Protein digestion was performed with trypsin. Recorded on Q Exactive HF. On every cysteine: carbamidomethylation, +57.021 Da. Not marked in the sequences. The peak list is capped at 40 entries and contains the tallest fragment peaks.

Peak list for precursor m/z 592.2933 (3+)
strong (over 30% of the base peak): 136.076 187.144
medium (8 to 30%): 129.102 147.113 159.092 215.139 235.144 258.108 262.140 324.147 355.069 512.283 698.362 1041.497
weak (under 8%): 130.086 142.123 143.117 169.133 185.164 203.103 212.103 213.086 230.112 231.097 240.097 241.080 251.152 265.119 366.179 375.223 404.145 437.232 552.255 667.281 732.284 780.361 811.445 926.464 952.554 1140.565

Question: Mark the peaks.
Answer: 187.144 a2, 136.076 Y immonium, 512.283 y4, 1041.497 y8, 698.362 y5, 215.139 b2, 159.092 W immonium, 129.102 y1-H2O, 258.108 QE internal, 147.113 y1, 262.140 y2, 324.147 WH internal, 375.223 y3, 240.097 QE-H2O internal, 230.112 QE-CO internal, 437.232 IWH internal, 251.152 HL internal, 366.179 HLD internal, 1140.565 y9, 811.445 y6, 130.086 y1-NH3, 926.464 y7, 552.255 DIWH internal

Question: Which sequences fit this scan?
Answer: TIQEYVDDIWHLDK (prob. 99%)